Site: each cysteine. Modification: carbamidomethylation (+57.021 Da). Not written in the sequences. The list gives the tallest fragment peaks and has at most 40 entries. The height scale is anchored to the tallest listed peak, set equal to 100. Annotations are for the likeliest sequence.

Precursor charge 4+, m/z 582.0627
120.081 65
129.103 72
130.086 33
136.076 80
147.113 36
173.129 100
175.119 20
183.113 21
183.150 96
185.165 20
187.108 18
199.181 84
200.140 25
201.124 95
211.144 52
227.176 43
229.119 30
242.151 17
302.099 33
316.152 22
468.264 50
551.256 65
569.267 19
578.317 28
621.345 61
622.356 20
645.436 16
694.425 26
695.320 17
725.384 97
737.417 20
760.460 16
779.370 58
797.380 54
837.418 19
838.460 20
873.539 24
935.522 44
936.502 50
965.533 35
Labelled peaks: y1 (147.11), y6 (645.44), y7 (760.46), y8 (873.54), y17++ (936.50), b5 (569.27), b7 (797.38), y1-H2O (129.10), y1-NH3 (130.09), b5-H2O (551.26), b7-H2O (779.37), internal DGE (302.10)
Likeliest peptide: EARPDLDIDGELQLDASLVKK 90%
Modified residues: none; Formula: C100H169N27O36; Calculated monoisotopic mass: 2324.2224 Da; Precursor error: -0.3 ppm; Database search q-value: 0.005; Residues whose order the peaks leave open: E1-P4, L6-D7, I8-Q13, A16-K20

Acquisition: Conditions of this sample: organism: Clostridium kluyveri-dominated enrichment culture; material: cell pellet; medium: mineral medium. Digestion: trypsin. These are HCD spectra acquired on Q Exactive.